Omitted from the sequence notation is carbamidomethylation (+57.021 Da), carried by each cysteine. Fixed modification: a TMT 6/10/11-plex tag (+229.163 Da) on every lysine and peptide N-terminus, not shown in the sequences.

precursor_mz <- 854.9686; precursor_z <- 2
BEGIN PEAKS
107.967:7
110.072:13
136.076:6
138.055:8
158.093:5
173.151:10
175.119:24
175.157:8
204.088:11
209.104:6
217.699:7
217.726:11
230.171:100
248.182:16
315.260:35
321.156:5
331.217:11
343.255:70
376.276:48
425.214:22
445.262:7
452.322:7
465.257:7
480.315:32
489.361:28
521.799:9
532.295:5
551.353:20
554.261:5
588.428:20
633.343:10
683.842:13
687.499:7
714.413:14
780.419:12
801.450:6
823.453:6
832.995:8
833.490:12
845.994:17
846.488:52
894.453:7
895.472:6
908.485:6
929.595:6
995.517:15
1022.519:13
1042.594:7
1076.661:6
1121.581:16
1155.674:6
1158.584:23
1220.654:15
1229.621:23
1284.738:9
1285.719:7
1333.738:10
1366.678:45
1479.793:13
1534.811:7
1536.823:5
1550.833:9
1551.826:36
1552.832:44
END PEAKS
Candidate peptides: {"IHAYSQLLESYR": "very strong"}
Chemical formula: C75[13C]4H122N19[15N]O22
Theoretical neutral mass: 1707.9147 Da
Share of listed intensity explained: 52%
Bonds covered: 10 of 11
Protein: 26S proteasome non-ATPase regulatory subunit 6 (Psmd6, Q6PCT9)
Position in protein: 301-312
Protein's organism: Rattus norvegicus
Annotation: 230.171: whole tag, 343.255: b1, 1366.678: y11, 315.260: a1, 480.315: b2, 175.119: y1, 1229.621: y10, 1158.584: y9, 425.214: y3, 551.353: b3, 995.517: y8, 714.413: b4, 683.842: y11++, 110.072: H immonium, 780.419: y6, 521.799: b7++, 1042.594: b7, 452.322: a2, 465.257: b6++, 1534.811: b11, 1155.674: b8, 136.076: Y immonium, 801.450: b5, 209.104: internal HA, 908.485: y7, 554.261: y4, 158.093: y1-NH3, 321.156: y2-NH3
Apparently also in the isolation window: TNSTFNQVVLK/2 at m/z 855.01, with 376.276: y1, 445.262: b2, 489.361: y2, 532.295: b3, 588.428: y3, 633.343: b4, 687.499: y4, 894.453: b6, 929.595: y6, 1022.519: b7, 1121.581: b8, 1220.654: b9, 1333.738: b10

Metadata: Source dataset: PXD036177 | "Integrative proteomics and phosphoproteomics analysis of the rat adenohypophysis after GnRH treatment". The sample was sourced from Rattus norvegicus. Conditions of this sample: material: adenohypophysis; multiplexed conditions: negative control and GnRH (gonadorelin) treated. Cleaved with trypsin. Fragment spectra were generated by HCD and measured on Q Exactive HF.